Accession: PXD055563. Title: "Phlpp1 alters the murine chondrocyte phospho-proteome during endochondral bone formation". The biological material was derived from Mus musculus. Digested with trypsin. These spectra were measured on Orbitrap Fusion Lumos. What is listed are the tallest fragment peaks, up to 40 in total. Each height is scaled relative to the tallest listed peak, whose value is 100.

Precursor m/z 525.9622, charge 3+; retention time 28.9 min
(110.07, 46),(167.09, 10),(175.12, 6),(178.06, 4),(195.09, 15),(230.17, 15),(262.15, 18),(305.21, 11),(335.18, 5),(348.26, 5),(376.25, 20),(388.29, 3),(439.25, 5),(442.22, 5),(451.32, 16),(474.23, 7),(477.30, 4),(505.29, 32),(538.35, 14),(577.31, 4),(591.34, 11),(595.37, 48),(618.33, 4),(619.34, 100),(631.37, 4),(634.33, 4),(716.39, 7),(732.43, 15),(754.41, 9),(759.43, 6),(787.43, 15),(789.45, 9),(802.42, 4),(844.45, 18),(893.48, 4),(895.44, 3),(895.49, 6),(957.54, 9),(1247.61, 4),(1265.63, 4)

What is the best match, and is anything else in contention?
  [TMTpro]-AENPAGHGSK[TMTpro] 0.99

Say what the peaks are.
110.07 is H immonium; 167.09 is internal-GH-CO; 195.09 is internal-GH; 305.21 is cleaved tag; 348.26 is a1; 376.25 is b1; 451.32 is y1; 477.30 is a2; 505.29 is b2; 538.35 is y2; 591.34 is a3; 595.37 is y3; 619.34 is b3; 716.39 is b4; 732.43 is y4; 759.43 is a5; 787.43 is b5; 789.45 is y5; 844.45 is b6; 957.54 is y7

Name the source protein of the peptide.
Polymerase delta-interacting protein 2 (Poldip2, Q91VA6), residues 115 to 124.

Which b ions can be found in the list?
b1, b2, b3, b4, b5 and b6.

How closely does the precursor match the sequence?
Computed m/z 525.9627, giving -0.9 ppm error.